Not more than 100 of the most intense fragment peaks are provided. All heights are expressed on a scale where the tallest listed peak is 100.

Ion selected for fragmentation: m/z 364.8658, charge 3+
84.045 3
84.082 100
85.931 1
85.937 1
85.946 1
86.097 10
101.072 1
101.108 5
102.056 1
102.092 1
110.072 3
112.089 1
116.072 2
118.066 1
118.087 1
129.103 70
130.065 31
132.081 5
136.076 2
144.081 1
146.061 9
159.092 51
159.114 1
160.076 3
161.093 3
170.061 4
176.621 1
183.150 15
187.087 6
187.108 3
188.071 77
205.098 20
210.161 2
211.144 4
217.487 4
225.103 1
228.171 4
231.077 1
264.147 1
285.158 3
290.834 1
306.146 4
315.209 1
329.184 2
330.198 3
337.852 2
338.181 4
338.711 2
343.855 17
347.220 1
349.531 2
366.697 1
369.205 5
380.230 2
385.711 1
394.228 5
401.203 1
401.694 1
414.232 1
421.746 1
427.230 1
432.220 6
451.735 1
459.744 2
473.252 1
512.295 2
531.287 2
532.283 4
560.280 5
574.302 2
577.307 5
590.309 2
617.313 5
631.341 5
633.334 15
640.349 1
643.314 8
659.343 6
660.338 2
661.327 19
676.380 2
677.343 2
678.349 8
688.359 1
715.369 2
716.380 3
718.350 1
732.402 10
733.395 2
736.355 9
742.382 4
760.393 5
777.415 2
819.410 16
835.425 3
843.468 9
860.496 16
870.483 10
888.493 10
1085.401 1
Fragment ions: 205.10 (y1) | 306.15 (y2) | 590.31 (y4) | 677.34 (y5) | 228.17 (b2) | 315.21 (b3) | 330.20 (b6++) | 394.23 (b7++) | 888.49 (b8) | 187.09 (y1-H2O) | 659.34 (y5-H2O) | 760.39 (y6-H2O) | 210.16 (b2-H2O) | 211.14 (b2-NH3) | 385.71 (b7-NH3++) | 870.48 (b8-H2O) | 101.11 (a1) | 860.50 (a8) | 84.05 (immonium Q-NH3) | 84.08 (immonium K-NH3) | 101.07 (immonium Q) | 112.09 (immonium R-NH3) | 159.09 (immonium W)
Interpretation: KVSTSRQTW
Confidence: 99%
Also possible: nothing close
Modified residues: none
Calculated mass: 1091.5724 Da
Error: +2.9 ppm
Share of listed intensity explained: 36%
Backbone bonds with an ion: 7 of 8
Protein match: Zinc finger SWIM domain-containing protein 8 (ZSWIM8, A7E2V4)
Precursor neutral mass: 1091.576 Da
Order taken from the database: K1-V2

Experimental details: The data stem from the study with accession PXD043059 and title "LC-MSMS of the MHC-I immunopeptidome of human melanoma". Organism: Homo sapiens. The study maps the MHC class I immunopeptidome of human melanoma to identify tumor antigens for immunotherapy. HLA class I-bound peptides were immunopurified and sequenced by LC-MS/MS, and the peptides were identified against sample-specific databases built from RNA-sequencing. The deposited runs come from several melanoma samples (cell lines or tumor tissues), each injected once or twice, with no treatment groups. Sample details: extract: MHC class I immunoprecipitated peptides. Sample preparation did not include digestion with a protease. Note that the instrument was orbitrap.